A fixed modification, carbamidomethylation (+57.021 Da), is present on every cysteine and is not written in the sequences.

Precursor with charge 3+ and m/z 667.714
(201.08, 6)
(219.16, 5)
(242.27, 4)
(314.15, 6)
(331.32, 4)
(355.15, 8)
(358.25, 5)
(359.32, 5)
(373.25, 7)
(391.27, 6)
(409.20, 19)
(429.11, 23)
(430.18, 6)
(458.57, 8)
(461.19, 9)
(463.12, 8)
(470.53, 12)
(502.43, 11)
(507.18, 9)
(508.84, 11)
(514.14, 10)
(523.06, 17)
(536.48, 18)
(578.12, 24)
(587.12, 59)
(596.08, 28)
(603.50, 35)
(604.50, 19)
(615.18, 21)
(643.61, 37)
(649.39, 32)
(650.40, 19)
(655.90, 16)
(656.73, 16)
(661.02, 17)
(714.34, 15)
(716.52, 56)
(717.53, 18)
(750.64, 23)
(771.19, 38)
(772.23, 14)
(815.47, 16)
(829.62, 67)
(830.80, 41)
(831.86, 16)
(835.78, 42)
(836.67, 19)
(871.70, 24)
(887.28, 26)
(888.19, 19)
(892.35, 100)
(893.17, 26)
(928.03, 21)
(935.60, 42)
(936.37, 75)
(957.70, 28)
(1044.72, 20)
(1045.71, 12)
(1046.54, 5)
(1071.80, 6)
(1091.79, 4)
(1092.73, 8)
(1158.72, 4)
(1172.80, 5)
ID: MSLENDKILQIITELIK, 0.99
Modified residues: none
Monoisotopic mass: 2000.1228 Da
Matched intensity: 59%
Cleavages seen: 13 of 16
Neutral mass: 2000.120 Da
Order not fixed by the main ion series: D6-L9
Fragment ions:
b2-H2O 201.08
b2 219.16
y2-H2O 242.27
b3-H2O 314.15
y3 373.25
b4 461.19
y8-H2O++ or y12-H2O+++ 470.53
y4 502.43
b9++ 523.06
b10-H2O++ 578.12
b10++ 587.12
y5 603.50
b11++ 643.61
y12++ 714.34
y6 716.52
y6 iso1 717.53
b13++ 750.64
y13++ 771.19
y7 829.62
y7 iso1 830.80
y14++ 835.78
b15++ 871.70
y15++ 892.35
b16++ 928.03
y16++ 935.60
y8 957.70
b9 1044.72
b9 iso1 1045.71
b10 1172.80

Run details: Species listed for the study: Homo sapiens and Mus musculus. Sample details: method: CID, ion trap MS/MS peak list (MaxQuant). Peptides were produced with trypsin as the protease. Fragment m/z values are accurate only to about 0.5.